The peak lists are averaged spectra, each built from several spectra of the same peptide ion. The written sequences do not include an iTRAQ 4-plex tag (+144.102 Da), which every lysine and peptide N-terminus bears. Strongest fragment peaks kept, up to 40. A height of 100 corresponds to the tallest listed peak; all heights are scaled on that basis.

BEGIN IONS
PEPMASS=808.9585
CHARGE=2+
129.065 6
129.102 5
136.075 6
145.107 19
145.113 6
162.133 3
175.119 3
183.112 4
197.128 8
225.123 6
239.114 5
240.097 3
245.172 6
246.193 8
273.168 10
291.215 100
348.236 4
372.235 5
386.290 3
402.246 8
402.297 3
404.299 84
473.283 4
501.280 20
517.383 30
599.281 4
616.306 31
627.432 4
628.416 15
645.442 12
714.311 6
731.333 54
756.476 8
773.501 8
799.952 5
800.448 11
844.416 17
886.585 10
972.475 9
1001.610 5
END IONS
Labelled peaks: 145.107 intact tag; 245.172 a1; 273.168 b1; 291.215 y1; 372.235 b2; 386.290 y2-18; 404.299 y2; 473.283 a3; 501.280 b3; 517.383 y3; 599.281 b4-17; 616.306 b4; 627.432 y4-18; 628.416 y4-17; 645.442 y4; 714.311 b5-17; 731.333 b5; 756.476 y5-17; 773.501 y5; 799.952 p-18^2; 800.448 p-17^2; 844.416 b6; 886.585 y6; 972.475 b7; 1001.610 y7
Proposed peptides: {"QVEDDIQQLLK": "firm, 99%"}
Modifications: only the fixed ones
Molecular formula: C65[13C]6H121N17[15N]2O23
Theoretical neutral mass: 1615.9025 Da
Matched intensity: 86%

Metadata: The origin of the sample is Plasmodium falciparum. How were the ions fragmented? By HCD.